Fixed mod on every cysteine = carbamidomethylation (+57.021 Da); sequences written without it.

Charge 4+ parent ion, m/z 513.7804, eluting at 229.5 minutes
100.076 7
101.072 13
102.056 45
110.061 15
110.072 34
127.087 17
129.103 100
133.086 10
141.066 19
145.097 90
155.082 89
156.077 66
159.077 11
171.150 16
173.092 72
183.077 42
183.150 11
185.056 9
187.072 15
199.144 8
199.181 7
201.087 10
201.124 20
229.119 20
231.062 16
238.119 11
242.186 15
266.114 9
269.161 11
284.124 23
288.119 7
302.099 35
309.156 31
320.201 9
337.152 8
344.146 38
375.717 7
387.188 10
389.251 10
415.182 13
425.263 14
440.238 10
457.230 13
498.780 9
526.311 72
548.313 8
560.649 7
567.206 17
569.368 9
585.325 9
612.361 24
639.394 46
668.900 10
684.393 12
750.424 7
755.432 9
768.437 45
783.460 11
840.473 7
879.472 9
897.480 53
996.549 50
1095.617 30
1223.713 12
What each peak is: a1 at 102.06 | immonium H at 110.07 | y1 at 156.08 | int. AD-28 at 159.08 | int. VV-28 at 171.15 | a2 at 173.09 | b2-18 at 183.08 | int. AD at 187.07 | int. VV at 199.14 | b2 at 201.09 | int. DL-28 at 201.12 | int. DL at 229.12 | int. DD at 231.06 | int. IK at 242.19 | y2 at 269.16 | b3-18 at 284.12 | int. TAD at 288.12 | int. ADD at 302.10 | y5(2+) at 320.20 | int. DDL at 344.15 | y6-18(2+) at 375.72 | int. ADDL at 415.18 | y3 at 425.26 | y7-18(2+) at 440.24 | int. DDLI at 457.23 | y8(2+) at 498.78 | y4 at 526.31 | y9(2+) at 548.31 | y14(3+) at 560.65 | y10(2+) at 612.36 | y5 at 639.39 | y11(2+) at 668.90 | y6-18 at 750.42 | y6 at 768.44 | y14(2+) at 840.47 | y7-18 at 879.47 | y7 at 897.48 | y8 at 996.55 | y9 at 1095.62 | y10 at 1223.71
Proposed peptide: EATADDLIKVVEELTRIH
Confidence: 0.99
PTMs: none
Chemical formula: C89H150N24O31
Error: +1.3 ppm
Bond coverage: 13 of 17
From protein: DNA damage-binding protein 1 (DDB1, Q16531)
Residues: 1123-1140
Species: Homo sapiens
Observed mass: 2051.092 Da
Order not shown by the fragments: E1-A2, T3-A4, D5-L7

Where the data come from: In terms of species, the sample is from Homo sapiens. Sample details: material: peripheral blood mononuclear cells; treatment: inflammatory stimulation plus dexamethasone; extract: nuclear proteins; method: Q Exactive LC-MS/MS. Method used for fragmentation: HCD.